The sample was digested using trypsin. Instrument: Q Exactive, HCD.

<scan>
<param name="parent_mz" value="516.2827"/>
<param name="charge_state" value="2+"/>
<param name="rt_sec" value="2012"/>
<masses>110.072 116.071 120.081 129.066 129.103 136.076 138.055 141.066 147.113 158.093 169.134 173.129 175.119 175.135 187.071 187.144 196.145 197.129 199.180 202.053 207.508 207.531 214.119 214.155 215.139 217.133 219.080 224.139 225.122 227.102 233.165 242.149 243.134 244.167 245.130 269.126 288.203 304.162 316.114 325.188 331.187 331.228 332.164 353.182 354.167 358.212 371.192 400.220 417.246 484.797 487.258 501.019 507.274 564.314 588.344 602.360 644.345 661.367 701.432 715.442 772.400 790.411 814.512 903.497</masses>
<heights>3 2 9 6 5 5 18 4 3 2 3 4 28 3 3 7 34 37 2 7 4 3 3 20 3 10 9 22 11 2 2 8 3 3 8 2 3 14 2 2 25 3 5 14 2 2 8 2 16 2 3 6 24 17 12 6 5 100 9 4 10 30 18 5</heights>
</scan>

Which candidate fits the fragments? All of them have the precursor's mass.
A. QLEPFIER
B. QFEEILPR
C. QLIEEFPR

A, i.e. QLEPFIER.

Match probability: 0.99
Fragment assignments: 120.081 is immonium F, 158.093 is y1-17, 175.119 is y1, 214.155 is a2, 215.139 is internal-LE-28, 217.133 is internal-PF-28, 224.139 is b2-18, 225.122 is b2-17, 227.102 is internal-EP, 242.149 is b2, 243.134 is internal-LE, 245.130 is internal-PF, 304.162 is y2, 331.187 is y5^2, 353.182 is b3-18, 354.167 is b3-17, 358.212 is internal-PFI, 371.192 is b3, 400.220 is y3-17, 417.246 is y3, 487.258 is internal-LEPF, 507.274 is prec-18^2, 564.314 is y4, 644.345 is y5-17, 661.367 is y5, 772.400 is y6-18, 790.411 is y6, 903.497 is y7